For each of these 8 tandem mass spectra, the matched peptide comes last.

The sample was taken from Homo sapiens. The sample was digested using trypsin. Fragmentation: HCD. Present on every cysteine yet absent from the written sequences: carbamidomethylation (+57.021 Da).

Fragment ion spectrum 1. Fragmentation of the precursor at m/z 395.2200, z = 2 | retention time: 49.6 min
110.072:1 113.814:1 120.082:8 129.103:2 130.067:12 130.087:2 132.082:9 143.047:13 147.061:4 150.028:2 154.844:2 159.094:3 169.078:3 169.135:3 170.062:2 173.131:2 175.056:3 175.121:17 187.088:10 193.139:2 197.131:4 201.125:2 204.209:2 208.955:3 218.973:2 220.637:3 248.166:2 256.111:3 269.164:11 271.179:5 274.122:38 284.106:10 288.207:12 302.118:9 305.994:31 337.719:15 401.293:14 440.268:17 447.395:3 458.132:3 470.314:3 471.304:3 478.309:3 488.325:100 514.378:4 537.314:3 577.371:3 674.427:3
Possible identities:
  DWSIIR: probable
Theoretical neutral mass: 788.4181 Da
Error: +9.3 ppm
Intensity explained: 53%
Cleavages seen: 4 of 5
Protein match: E3 ubiquitin-protein ligase HECTD1 (HECTD1, Q9ULT8)
Peak annotations:
110.072 1 none
113.814 1 none
120.082 8 none
129.103 2 none
130.067 12 none
130.087 2 none
132.082 9 none
143.047 13 none
147.061 4 none
150.028 2 none
154.844 2 none
159.094 3 imm W
169.078 3 none
169.135 3 none
170.062 2 none
173.131 2 internal SI-CO
175.056 3 none
175.121 17 y1
187.088 10 none
193.139 2 none
197.131 4 none
201.125 2 internal SI
204.209 2 none
208.955 3 none
218.973 2 none
220.637 3 none
248.166 2 none
256.111 3 none
269.164 11 none
271.179 5 y2-NH3
274.122 38 a2
284.106 10 b2-H2O
288.207 12 y2
302.118 9 b2
305.994 31 none
337.719 15 none
401.293 14 y3
440.268 17 none
447.395 3 none
458.132 3 none
470.314 3 y4-H2O
471.304 3 y4-NH3
478.309 3 none
488.325 100 y4
514.378 4 none
537.314 3 none
577.371 3 none
674.427 3 none

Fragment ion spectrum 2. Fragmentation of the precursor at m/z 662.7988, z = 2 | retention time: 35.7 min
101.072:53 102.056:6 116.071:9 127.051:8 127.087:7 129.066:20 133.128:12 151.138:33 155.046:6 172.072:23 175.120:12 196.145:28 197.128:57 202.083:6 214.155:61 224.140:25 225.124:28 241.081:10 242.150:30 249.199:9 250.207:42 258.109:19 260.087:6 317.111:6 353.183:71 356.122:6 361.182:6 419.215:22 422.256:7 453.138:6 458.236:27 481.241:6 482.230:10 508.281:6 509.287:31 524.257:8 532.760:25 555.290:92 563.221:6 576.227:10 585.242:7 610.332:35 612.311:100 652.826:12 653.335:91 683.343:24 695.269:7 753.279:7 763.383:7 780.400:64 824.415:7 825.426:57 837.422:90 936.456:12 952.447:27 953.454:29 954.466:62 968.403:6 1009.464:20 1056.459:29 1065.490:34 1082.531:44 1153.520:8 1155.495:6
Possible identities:
  GNSGGDGPAGPPGER: confident
Theoretical neutral mass: 1323.5804 Da
Error: +2.0 ppm
Intensity explained: 36%
Cleavages seen: 11 of 14
Protein match: Collagen alpha-1(V) chain (COL5A1, P20908)
Peak annotations:
101.072 53 none
102.056 6 imm E
116.071 9 none
127.051 8 none
127.087 7 none
129.066 20 none
133.128 12 none
151.138 33 none
155.046 6 b2-NH3
172.072 23 b2
175.120 12 y1
196.145 28 none
197.128 57 none
202.083 6 internal SGG
214.155 61 none
224.140 25 none
225.124 28 none
241.081 10 none
242.150 30 none
249.199 9 none
250.207 42 none
258.109 19 none
260.087 6 none
317.111 6 internal SGGD
353.183 71 none
356.122 6 b5-NH3
361.182 6 y3
419.215 22 y9^2+
422.256 7 none
453.138 6 none
458.236 27 y4
481.241 6 none
482.230 10 none
508.281 6 none
509.287 31 none
524.257 8 none
532.760 25 none
555.290 92 y5
563.221 6 none
576.227 10 none
585.242 7 none
610.332 35 none
612.311 100 y6
652.826 12 none
653.335 91 none
683.343 24 y7
695.269 7 b9-H2O
753.279 7 b10-NH3
763.383 7 y8-NH3
780.400 64 y8
824.415 7 none
825.426 57 none
837.422 90 y9
936.456 12 none
952.447 27 y10
953.454 29 y10 M+1
954.466 62 none
968.403 6 none
1009.464 20 y11
1056.459 29 none
1065.490 34 none
1082.531 44 none
1153.520 8 y13
1155.495 6 none

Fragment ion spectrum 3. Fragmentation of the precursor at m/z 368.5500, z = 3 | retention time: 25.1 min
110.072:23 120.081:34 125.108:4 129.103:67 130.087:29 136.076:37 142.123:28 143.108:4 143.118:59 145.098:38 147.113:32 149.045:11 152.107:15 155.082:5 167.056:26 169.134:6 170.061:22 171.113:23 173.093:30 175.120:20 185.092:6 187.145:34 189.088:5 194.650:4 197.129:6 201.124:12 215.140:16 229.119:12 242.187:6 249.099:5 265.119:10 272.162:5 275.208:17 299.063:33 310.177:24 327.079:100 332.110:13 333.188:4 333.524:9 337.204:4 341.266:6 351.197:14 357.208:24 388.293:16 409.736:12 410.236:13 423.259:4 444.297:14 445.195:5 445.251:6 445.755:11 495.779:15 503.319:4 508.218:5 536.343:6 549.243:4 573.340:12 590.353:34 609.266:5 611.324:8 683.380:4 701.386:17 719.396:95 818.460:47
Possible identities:
  LTAVESDLKK: confident
Theoretical neutral mass: 1102.6234 Da
Error: +4.3 ppm
Intensity explained: 41%
Cleavages seen: 9 of 9
Protein match: Collectin-12 (COLEC12, Q5KU26)
Peak annotations:
110.072 23 none
120.081 34 none
125.108 4 none
129.103 67 y1-H2O
130.087 29 y1-NH3
136.076 37 none
142.123 28 none
143.108 4 none
143.118 59 none
145.098 38 none
147.113 32 y1
149.045 11 none
152.107 15 none
155.082 5 none
167.056 26 none
169.134 6 none
170.061 22 none
171.113 23 none
173.093 30 none
175.120 20 none
185.092 6 none
187.145 34 a2
189.088 5 none
194.650 4 y3^2+
197.129 6 b2-H2O
201.124 12 none
215.140 16 b2
229.119 12 none
242.187 6 none
249.099 5 none
265.119 10 none
272.162 5 internal TAV
275.208 17 y2
299.063 33 none
310.177 24 none
327.079 100 none
332.110 13 internal ESD
333.188 4 none
333.524 9 none
337.204 4 none
341.266 6 none
351.197 14 y6-H2O^2+
357.208 24 none
388.293 16 y3
409.736 12 y7^2+
410.236 13 y7^2+ M+1
423.259 4 none
444.297 14 none
445.195 5 internal ESDL
445.251 6 y8^2+
445.755 11 none
495.779 15 y9^2+
503.319 4 y4
508.218 5 none
536.343 6 none
549.243 4 none
573.340 12 none
590.353 34 y5
609.266 5 none
611.324 8 none
683.380 4 none
701.386 17 y6-H2O
719.396 95 y6
818.460 47 y7

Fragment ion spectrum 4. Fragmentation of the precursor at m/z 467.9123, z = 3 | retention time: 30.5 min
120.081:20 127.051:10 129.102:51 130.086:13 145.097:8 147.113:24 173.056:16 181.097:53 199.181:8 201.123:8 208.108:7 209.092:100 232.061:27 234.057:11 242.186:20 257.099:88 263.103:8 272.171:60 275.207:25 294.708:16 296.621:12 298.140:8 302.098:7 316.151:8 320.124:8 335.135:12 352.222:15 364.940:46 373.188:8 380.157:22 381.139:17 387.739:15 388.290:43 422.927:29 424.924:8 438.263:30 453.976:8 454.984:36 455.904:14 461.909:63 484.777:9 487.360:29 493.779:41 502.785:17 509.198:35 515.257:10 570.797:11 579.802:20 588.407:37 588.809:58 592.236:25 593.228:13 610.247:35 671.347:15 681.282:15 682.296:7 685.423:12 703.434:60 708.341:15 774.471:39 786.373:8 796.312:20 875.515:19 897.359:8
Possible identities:
  QPGN[Deamidated]ETADTVLKK: confident
Theoretical neutral mass: 1400.7147 Da
Error: +0.2 ppm
Intensity explained: 62%
Cleavages seen: 10 of 12
Protein match: Prefoldin subunit 3 (VBP1, P61758)
Peak annotations:
120.081 20 none
127.051 10 none
129.102 51 y1-H2O
130.086 13 y1-NH3
145.097 8 none
147.113 24 y1
173.056 16 internal GN[Deamidated]
181.097 53 none
199.181 8 none
201.123 8 internal TV
208.108 7 b2-H2O
209.092 100 b2-NH3
232.061 27 none
234.057 11 none
242.186 20 internal LK
257.099 88 none
263.103 8 none
272.171 60 none
275.207 25 y2
294.708 16 y5^2+
296.621 12 none
298.140 8 internal DTV-H2O
302.098 7 internal GN[Deamidated]E
316.151 8 internal DTV
320.124 8 none
335.135 12 none
352.222 15 y6^2+
364.940 46 none
373.188 8 none
380.157 22 b4-H2O
381.139 17 b4-NH3
387.739 15 y7^2+
388.290 43 y3
422.927 29 none
424.924 8 none
438.263 30 y8^2+
453.976 8 none
454.984 36 none
455.904 14 none
461.909 63 precursor-H2O^3+
484.777 9 none
487.360 29 y4
493.779 41 y9-H2O^2+
502.785 17 y9^2+
509.198 35 b5-H2O
515.257 10 none
570.797 11 none
579.802 20 y11-H2O^2+
588.407 37 y5
588.809 58 y11^2+
592.236 25 none
593.228 13 none
610.247 35 b6-H2O
671.347 15 none
681.282 15 b7-H2O
682.296 7 none
685.423 12 y6-H2O
703.434 60 y6
708.341 15 none
774.471 39 y7
786.373 8 none
796.312 20 b8-H2O
875.515 19 y8
897.359 8 b9-H2O

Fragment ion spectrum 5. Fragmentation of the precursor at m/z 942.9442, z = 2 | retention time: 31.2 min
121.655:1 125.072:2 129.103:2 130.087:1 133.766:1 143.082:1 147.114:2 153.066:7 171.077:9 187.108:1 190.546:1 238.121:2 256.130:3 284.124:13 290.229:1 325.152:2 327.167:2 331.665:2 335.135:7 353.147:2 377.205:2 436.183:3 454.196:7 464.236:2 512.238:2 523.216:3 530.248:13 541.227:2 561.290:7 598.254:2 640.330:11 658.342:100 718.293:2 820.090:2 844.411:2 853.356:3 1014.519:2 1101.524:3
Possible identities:
  [Gln->pyro-Glu]-QATSTSGPASAVADPPSTEK: probable
Theoretical neutral mass: 1883.8749 Da
Error: -0.5 ppm
Intensity explained: 74%
Cleavages seen: 9 of 19
Protein match: Serine/Arginine-related protein 53 (RSRC1, Q96IZ7)
Peak annotations:
121.655 1 none
125.072 2 none
129.103 2 y1-H2O
130.087 1 y1-NH3
133.766 1 none
143.082 1 none
147.114 2 y1
153.066 7 none
171.077 9 none
187.108 1 none
190.546 1 none
238.121 2 none
256.130 3 a3
284.124 13 b3
290.229 1 none
325.152 2 none
327.167 2 internal PASA
331.665 2 none
335.135 7 none
353.147 2 b4-H2O
377.205 2 y3
436.183 3 none
454.196 7 b5-H2O
464.236 2 y4
512.238 2 internal PPSTE
523.216 3 none
530.248 13 none
541.227 2 b6-H2O
561.290 7 y5
598.254 2 b7-H2O
640.330 11 y6-H2O
658.342 100 y6
718.293 2 none
820.090 2 none
844.411 2 y8
853.356 3 b10-H2O
1014.519 2 y10
1101.524 3 y11

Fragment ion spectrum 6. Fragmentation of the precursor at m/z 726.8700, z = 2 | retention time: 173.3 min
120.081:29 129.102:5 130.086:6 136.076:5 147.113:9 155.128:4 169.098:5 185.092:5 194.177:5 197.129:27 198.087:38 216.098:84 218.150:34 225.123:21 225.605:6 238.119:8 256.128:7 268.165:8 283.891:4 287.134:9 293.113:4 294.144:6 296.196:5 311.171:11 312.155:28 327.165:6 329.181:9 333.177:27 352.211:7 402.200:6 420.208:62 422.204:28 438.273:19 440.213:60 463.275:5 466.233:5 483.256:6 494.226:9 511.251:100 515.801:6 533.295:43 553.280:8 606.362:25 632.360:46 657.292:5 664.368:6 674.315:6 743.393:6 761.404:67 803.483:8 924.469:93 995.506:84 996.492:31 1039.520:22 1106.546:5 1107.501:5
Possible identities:
  QISQAYEVLSDAK at M+1: probable
Theoretical neutral mass: 1450.7304 Da
Intensity explained: 74%
Cleavages seen: 10 of 12
Protein match: DnaJ homolog subfamily A member 1 (DNAJA1, P31689)
Peak annotations:
120.081 29 none
129.102 5 y1-H2O
130.086 6 y1-NH3
136.076 5 imm Y
147.113 9 y1
155.128 4 none
169.098 5 none
185.092 5 none
194.177 5 none
197.129 27 none
198.087 38 internal SQ-H2O
216.098 84 internal SQ
218.150 34 y2
225.123 21 b2-NH3
225.605 6 none
238.119 8 none
256.128 7 none
268.165 8 none
283.891 4 none
287.134 9 internal SQA
293.113 4 internal YE
294.144 6 none
296.196 5 none
311.171 11 b3-H2O
312.155 28 b3-NH3
327.165 6 none
329.181 9 b3
333.177 27 y3
352.211 7 none
402.200 6 y4-H2O
420.208 62 y4
422.204 28 none
438.273 19 none
440.213 60 b4-NH3
463.275 5 none
466.233 5 none
483.256 6 none
494.226 9 none
511.251 100 b5-NH3
515.801 6 none
533.295 43 y5
553.280 8 y10-H2O^2+
606.362 25 none
632.360 46 y6
657.292 5 none
664.368 6 none
674.315 6 b6-NH3
743.393 6 y7-H2O
761.404 67 y7
803.483 8 none
924.469 93 y8
995.506 84 y9
996.492 31 none
1039.520 22 none
1106.546 5 y10-NH3
1107.501 5 none

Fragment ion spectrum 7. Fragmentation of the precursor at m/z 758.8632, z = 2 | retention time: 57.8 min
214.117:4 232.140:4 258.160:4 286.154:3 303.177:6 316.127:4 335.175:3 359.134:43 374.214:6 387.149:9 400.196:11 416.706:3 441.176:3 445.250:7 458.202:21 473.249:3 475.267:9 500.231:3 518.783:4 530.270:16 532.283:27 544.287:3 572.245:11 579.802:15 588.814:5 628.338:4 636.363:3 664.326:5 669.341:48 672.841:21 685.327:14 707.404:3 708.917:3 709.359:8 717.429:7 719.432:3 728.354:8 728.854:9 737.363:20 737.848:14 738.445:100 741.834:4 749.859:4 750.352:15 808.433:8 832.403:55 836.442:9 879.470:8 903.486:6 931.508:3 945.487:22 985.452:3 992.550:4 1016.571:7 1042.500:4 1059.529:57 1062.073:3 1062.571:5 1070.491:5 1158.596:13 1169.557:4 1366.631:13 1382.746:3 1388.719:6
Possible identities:
  [Carbamyl]-EWVNLYHSAAAGR: confident
Theoretical neutral mass: 1515.7219 Da
Error: -6.6 ppm
Intensity explained: 59%
Cleavages seen: 11 of 12
Protein match: CCR4-NOT transcription complex subunit 1 (CNOT1, A5YKK6)
Peak annotations:
214.117 4 internal VN
232.140 4 y2
258.160 4 none
286.154 3 y3-NH3
303.177 6 y3
316.127 4 none
335.175 3 y7^2+
359.134 43 b2
374.214 6 y4
387.149 9 none
400.196 11 internal WVN
416.706 3 y8^2+
441.176 3 none
445.250 7 y5
458.202 21 b3
473.249 3 y9^2+
475.267 9 none
500.231 3 none
518.783 4 none
530.270 16 y10^2+
532.283 27 y6
544.287 3 none
572.245 11 b4
579.802 15 y11^2+
588.814 5 none
628.338 4 none
636.363 3 none
664.326 5 y12-NH3^2+
669.341 48 y7
672.841 21 y12^2+
685.327 14 b5
707.404 3 none
708.917 3 none
709.359 8 none
717.429 7 none
719.432 3 none
728.354 8 none
728.854 9 none
737.363 20 none
737.848 14 none
738.445 100 none
741.834 4 none
749.859 4 precursor-H2O^2+
750.352 15 precursor-NH3^2+
808.433 8 none
832.403 55 y8
836.442 9 none
879.470 8 none
903.486 6 none
931.508 3 none
945.487 22 y9
985.452 3 b7
992.550 4 none
1016.571 7 none
1042.500 4 y10-NH3
1059.529 57 y10
1062.073 3 none
1062.571 5 none
1070.491 5 none
1158.596 13 y11
1169.557 4 none
1366.631 13 none
1382.746 3 none
1388.719 6 none

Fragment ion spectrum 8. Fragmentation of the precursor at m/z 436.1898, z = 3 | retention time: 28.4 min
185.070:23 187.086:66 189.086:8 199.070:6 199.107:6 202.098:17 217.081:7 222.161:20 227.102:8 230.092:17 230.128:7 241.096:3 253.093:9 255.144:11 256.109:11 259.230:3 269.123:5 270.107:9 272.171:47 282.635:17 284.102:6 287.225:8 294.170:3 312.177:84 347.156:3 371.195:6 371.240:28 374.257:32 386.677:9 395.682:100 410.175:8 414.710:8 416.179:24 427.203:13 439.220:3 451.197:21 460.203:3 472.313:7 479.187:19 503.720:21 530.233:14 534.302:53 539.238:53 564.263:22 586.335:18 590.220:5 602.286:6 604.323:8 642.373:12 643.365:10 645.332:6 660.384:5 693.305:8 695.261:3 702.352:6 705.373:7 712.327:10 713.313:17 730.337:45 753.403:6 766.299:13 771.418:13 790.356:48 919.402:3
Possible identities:
  [Carbamyl]-WASEPEHDHR: confident
Theoretical neutral mass: 1305.5487 Da
Error: -0.8 ppm
Intensity explained: 48%
Cleavages seen: 8 of 9
Protein match: Cytochrome c1, heme protein, mitochondrial (CYC1, P08574)
Peak annotations:
185.070 23 none
187.086 66 none
189.086 8 internal SE-CO
199.070 6 internal SE-H2O
199.107 6 internal EP-CO
202.098 17 a1
217.081 7 internal SE
222.161 20 none
227.102 8 internal EP
230.092 17 b1
230.128 7 none
241.096 3 none
253.093 9 internal HD
255.144 11 none
256.109 11 none
259.230 3 none
269.123 5 none
270.107 9 none
272.171 47 none
282.635 17 y4^2+
284.102 6 none
287.225 8 none
294.170 3 none
312.177 84 y2
347.156 3 y5^2+
371.195 6 none
371.240 28 none
374.257 32 none
386.677 9 y6-H2O^2+
395.682 100 y6^2+
410.175 8 y3-NH3
414.710 8 none
416.179 24 none
427.203 13 y3
439.220 3 none
451.197 21 y7-H2O^2+
460.203 3 y7^2+
472.313 7 none
479.187 19 internal PEHD
503.720 21 y8^2+
530.233 14 y9-H2O^2+
534.302 53 none
539.238 53 y9^2+
564.263 22 y4
586.335 18 none
590.220 5 none
602.286 6 none
604.323 8 none
642.373 12 none
643.365 10 none
645.332 6 none
660.384 5 none
693.305 8 y5
695.261 3 none
702.352 6 none
705.373 7 none
712.327 10 none
713.313 17 none
730.337 45 none
753.403 6 none
766.299 13 none
771.418 13 none
790.356 48 y6
919.402 3 y7